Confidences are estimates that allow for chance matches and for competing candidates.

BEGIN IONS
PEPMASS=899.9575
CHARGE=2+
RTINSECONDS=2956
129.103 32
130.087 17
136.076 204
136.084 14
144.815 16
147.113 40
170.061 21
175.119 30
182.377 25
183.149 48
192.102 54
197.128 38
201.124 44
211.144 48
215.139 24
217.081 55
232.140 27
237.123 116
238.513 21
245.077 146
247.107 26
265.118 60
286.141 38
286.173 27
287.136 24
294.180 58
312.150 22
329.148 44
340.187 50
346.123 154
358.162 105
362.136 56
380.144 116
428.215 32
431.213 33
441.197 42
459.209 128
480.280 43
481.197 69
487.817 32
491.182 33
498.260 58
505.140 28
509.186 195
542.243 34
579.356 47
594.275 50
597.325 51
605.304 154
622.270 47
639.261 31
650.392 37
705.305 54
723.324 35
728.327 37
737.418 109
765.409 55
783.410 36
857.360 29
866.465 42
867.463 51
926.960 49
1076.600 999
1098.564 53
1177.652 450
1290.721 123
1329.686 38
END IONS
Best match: YTDELTPIESAVSVFK (0.99)
Chemical formula: C82H127N17O28
Error: -1.8 ppm
Matched intensity: 75%
Bonds covered: 12 of 15
Precursor neutral mass: 1797.900 Da
Residues the ladder does not order: Y1-T2, P7-I8, S13-V14
Identified fragments: {"y1 +K": 147.113, "y2 +F": 294.180, "y4 +SV": 480.280, "y5 +V": 579.356, "y6 +A": 650.392, "y7 +S": 737.418, "y8 +E": 866.465, "y10 +PI": 1076.600, "y11 +T": 1177.652, "y12 +L": 1290.721, "b2 +YT": 265.118, "b3 +D": 380.144, "b4 +E": 509.186, "b5 +L": 622.270, "b6 +T": 723.324, "y1-H2O": 129.103, "y1-NH3": 130.087, "b2-H2O": 247.107, "b3-H2O": 362.136, "b4-H2O": 491.182, "b6-H2O": 705.305, "a2": 237.123, "a5": 594.275, "internal-PI-CO": 183.149, "internal-LT-H2O": 197.128, "internal-PI": 211.144, "internal-LT": 215.139, "internal-TD": 217.081, "internal-DE": 245.077, "internal-PIE": 340.187, "internal-TDE": 346.123, "internal-DEL": 358.162, "internal-TDEL": 459.209, "internal-PIESAV": 597.325, "immonium Y": 136.076}

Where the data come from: The sample was prepared from Homo sapiens. Experimental condition: run type: fraction series; strain: Hep3B; material: cells; health: hepatocellular carcinoma; method: Q Exactive, data-dependent LC-MS/MS; fraction: fraction 9. Ions fragmented via HCD.